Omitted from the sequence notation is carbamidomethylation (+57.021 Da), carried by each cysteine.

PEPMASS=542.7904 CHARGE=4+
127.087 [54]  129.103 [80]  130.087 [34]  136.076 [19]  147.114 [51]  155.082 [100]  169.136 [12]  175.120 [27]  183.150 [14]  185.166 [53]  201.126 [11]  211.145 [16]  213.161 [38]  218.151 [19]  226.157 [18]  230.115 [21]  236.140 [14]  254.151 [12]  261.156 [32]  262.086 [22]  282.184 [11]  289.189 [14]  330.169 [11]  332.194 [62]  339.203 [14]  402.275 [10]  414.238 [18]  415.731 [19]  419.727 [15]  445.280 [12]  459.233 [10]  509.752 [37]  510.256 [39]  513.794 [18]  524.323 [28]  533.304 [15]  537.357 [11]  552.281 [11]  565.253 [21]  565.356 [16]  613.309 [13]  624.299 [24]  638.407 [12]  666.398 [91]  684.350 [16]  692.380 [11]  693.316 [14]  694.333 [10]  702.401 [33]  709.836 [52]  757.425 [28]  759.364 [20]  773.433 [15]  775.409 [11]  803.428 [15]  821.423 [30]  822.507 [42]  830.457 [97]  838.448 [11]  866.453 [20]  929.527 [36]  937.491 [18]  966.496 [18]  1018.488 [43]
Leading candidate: VIRPAEVGVTQGGENQEEKK (confidence 90%)
Chemical formula: C91H154N28O33
Explained intensity: 33%
Backbone bonds with an ion: 8 of 19
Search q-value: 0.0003
Order not shown by the fragments: V1-I2, R3-A5, V7-V9, T10-Q11, G12-E14, N15-Q16, E17-K19
Fragment assignments: 129.103 [y1-18] | 130.087 [y1-17] | 147.114 [y1] | 185.166 [a2] | 213.161 [b2] | 509.752 [y9^2] | 510.256 [y9^2 iso1] | 533.304 [y4] | 537.357 [b5] | 565.253 [y10-17^2] | 624.299 [y11^2] | 638.407 [a6] | 666.398 [b6] | 775.409 [y6] | 1018.488 [y9]

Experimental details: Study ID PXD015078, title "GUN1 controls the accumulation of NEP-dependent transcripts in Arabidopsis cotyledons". The analysed material came from Arabidopsis thaliana. Sample conditions: strain: Col-0; genotype: wild type; material: seedlings (cotyledons); treatment: none (no lincomycin); time: 6 days after sowing; extract: soluble protein fraction. The protein sample was treated with trypsin for digestion. The mass spectrometer used for acquisition was Q Exactive.